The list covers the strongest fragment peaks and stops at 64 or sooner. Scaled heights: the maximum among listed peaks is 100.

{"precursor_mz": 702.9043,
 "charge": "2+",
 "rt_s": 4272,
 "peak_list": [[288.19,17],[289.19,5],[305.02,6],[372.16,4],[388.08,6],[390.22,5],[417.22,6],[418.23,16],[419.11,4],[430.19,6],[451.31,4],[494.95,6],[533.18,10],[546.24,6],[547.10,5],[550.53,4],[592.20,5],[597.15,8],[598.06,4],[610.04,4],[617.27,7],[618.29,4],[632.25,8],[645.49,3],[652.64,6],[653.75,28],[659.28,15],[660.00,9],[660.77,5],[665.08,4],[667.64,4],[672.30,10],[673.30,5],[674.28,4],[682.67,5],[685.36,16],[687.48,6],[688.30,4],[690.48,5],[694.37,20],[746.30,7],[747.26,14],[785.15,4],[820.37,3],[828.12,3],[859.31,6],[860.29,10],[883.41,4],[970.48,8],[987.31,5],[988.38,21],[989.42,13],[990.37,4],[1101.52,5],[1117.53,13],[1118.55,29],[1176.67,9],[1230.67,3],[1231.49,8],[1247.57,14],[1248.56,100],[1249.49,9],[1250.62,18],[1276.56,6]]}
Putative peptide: (tmtpro)-LQAEIEELR (uncertain); (tmtpro)-LQAELEELR (uncertain)
Measured neutral mass: 1403.794 Da
Peak assignments, taking the likeliest candidate: 288.19 [y2], 390.22 [a1], 417.22 [y3], 418.23 [b1], 419.11 [b1 M+1], 430.19 [y7²⁺], 617.27 [b3], 659.28 [y5], 746.30 [b4], 988.38 [b6], 989.42 [b6 M+1], 1117.53 [b7], 1230.67 [b8]

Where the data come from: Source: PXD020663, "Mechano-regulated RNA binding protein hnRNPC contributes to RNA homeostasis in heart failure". The sample derives from Homo sapiens. Digestion was done with trypsin. Spectra were recorded on Orbitrap Fusion Lumos using CID fragmentation. Fragments were measured at unit resolution, so match them within 0.5 m/z.